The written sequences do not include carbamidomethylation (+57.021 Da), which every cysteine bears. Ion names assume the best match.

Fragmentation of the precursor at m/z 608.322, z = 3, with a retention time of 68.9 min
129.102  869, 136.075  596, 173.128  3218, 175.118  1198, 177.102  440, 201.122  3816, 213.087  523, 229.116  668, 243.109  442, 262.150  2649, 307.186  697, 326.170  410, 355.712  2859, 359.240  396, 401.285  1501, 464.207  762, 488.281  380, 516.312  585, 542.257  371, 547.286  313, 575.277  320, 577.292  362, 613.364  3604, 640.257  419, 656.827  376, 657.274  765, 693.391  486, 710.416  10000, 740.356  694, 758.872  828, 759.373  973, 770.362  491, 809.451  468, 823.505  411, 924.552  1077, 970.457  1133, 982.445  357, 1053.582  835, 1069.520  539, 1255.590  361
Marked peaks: y1 +R = 175.118; y3 +LL = 401.285; y4 +D = 516.312; y5 +P = 613.364; y5^2+ = 307.186; y6 +P = 710.416; y6^2+ = 355.712; y7 +L = 823.505; y8 +T = 924.552; y9 +E = 1053.582; b2 +DL = 229.116; b7 = 770.362; y6-NH3 = 693.391; b6-NH3 = 640.257; b9-H2O = 982.445; a2 = 201.122; internal-PD = 213.087; internal-NQ = 243.109; internal-PDL = 326.170
Sequence: DLGENQLETLPPDLLR - 0.99
PTMs: none | Elemental formula: C79H131N21O28 | Bonds covered: 9 of 15 | From protein: Leucine-rich alpha-2-glycoprotein (LRG1, P02750) | Position in protein: 194-209 | Organism: Homo sapiens | Observed mass: 1821.944 Da | Residues the ladder does not order: D1-L2, G3-L7

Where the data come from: Derived from Homo sapiens. The sample: material: urine; method: MStern blot, Q Exactive, 75 min gradient, DDA. Fragmentation: HCD.